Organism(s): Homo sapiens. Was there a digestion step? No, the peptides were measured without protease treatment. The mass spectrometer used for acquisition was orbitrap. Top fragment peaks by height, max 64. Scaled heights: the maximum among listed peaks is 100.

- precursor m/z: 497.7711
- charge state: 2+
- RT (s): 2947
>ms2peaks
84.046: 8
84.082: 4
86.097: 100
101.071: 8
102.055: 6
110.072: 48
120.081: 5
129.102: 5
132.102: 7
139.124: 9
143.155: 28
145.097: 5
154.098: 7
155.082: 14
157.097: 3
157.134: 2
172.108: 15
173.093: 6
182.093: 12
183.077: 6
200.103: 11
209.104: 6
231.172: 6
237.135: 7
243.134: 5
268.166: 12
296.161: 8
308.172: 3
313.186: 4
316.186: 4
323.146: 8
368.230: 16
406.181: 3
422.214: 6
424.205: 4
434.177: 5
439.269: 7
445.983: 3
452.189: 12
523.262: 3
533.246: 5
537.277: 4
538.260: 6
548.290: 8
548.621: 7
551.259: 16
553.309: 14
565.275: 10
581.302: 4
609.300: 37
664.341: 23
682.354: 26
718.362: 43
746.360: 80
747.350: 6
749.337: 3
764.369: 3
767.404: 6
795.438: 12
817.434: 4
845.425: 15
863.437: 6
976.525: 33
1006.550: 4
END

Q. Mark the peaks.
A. y1 +L = 132.102, y2 +V = 231.172, y3 +H = 368.230, y4 +A = 439.269, y5 +N = 553.309, y6 +E = 682.354, y7 +I = 795.438, b2 +QA = 200.103, b3 +I = 313.186, b7 = 764.369, b8 +V = 863.437, y6-H2O = 664.341, b2-H2O = 182.093, b2-NH3 = 183.077, b3-NH3 = 296.161, b5-H2O = 538.260, b6-H2O = 609.300, b7-H2O = 746.360, b7-NH3 = 747.350, b8-H2O = 845.425, a1 = 101.071, a2 = 172.108, internal-AH = 209.104, internal-HV = 237.135, internal-IE = 243.134, internal-AHV = 308.172, internal-NAH = 323.146, internal-NAHV = 422.214, internal-ENAH = 452.189, Imm-E-H2O = 84.046, Imm-L/I = 86.097, Imm-E = 102.055, Imm-H = 110.072

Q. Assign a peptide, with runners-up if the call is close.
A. QAIENAHVL
Match confidence: very high